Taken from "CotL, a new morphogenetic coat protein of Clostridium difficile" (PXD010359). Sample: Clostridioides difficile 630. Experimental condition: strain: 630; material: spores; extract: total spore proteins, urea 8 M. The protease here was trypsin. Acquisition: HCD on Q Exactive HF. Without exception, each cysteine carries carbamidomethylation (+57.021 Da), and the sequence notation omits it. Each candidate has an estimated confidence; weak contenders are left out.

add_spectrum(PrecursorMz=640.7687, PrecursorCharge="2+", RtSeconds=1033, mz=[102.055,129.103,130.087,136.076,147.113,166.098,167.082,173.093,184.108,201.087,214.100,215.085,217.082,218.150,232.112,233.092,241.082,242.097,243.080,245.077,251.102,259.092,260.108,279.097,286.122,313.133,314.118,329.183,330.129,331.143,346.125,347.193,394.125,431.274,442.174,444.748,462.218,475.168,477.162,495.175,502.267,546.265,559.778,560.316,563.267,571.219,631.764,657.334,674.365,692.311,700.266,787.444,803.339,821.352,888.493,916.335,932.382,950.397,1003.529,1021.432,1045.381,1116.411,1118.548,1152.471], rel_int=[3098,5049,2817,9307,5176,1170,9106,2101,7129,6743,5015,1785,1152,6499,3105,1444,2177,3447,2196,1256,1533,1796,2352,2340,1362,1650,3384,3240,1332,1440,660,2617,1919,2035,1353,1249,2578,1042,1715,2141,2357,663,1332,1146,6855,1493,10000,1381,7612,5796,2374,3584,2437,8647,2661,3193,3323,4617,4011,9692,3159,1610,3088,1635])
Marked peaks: 147.11 y1, 218.15 y2, 347.19 y3, 462.22 y4, 563.27 y5, 692.31 y6, 821.35 y7, 950.40 y8, 1021.43 y9, 1152.47 y10, 260.11 b2, 331.14 b3, 129.10 y1-H2O, 130.09 y1-NH3, 329.18 y3-H2O, 803.34 y7-H2O, 932.38 y8-H2O, 242.10 b2-H2O, 243.08 b2-NH3, 313.13 b3-H2O, 314.12 b3-NH3, 442.17 b4-H2O, 571.22 b5-H2O, 700.27 b6-H2O, 916.34 b8-H2O, 1045.38 b9-H2O, 1116.41 b10-H2O, 232.11 a2, 631.76 parent-H2O++, 173.09 internal AE-CO, 201.09 internal AE, 217.08 internal TD, 241.08 internal EE-H2O, 245.08 internal DE, 259.09 internal EE, 330.13 internal AEE, 346.13 internal ETD, 475.17 internal EETD, 102.06 immonium E
ID: QMAEEETDEAK (99%)
Mods: none
Molecular formula: C50H81N13O24S
Precursor error: -0.8 ppm
Matched intensity: 63%
Neutral mass: 1279.523 Da
Order not shown by the fragments: none
Further peaks fit a co-eluting peptide: YDDTINEQRK (2+), giving 279.10 b2, 394.13 b3, 431.27 y3, 495.18 b4, 560.32 y4, 787.44 y6, 888.49 y7, 1118.55 y9